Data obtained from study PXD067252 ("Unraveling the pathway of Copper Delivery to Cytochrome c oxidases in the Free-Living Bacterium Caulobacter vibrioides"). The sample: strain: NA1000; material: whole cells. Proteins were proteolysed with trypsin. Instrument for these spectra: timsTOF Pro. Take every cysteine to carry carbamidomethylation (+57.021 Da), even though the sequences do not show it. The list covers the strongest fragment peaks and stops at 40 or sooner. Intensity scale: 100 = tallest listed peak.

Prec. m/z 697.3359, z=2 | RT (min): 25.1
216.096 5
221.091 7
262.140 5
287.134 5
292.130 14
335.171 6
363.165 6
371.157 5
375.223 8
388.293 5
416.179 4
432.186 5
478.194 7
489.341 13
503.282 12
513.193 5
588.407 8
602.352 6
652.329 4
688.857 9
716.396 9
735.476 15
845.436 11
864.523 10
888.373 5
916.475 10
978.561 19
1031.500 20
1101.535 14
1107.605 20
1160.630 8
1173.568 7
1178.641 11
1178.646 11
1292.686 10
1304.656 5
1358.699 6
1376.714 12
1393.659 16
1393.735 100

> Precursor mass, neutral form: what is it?
1392.657 Da, found by subtracting 1.00728 from the m/z and multiplying the difference by 2.

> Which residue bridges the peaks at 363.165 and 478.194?
Difference 115.029, in line with aspartate (D) (residue mass 115.027).

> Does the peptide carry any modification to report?
Modifications to report: none.

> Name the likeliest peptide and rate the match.
YGAADAENVQLDK
P(correct): 0.99

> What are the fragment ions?
221.091 is b2, 262.140 is y2, 292.130 is b3, 335.171 is a4, 363.165 is b4, 375.223 is y3, 478.194 is b5, 503.282 is y4, 602.352 is y5, 716.396 is y6, 845.436 is y7, 916.475 is y8, 1031.500 is y9, 1173.568 is y11, 1393.659 is precursor
Probable second peptide in the scan: TNAENEFVTIKK [z=2] - 287.134 is b3, 388.293 is y3, 416.179 is b4, 489.341 is y4, 588.407 is y5, 735.476 is y6, 864.523 is y7, 978.561 is y8, 1107.605 is y9, 1178.641 is y10, 1292.686 is y11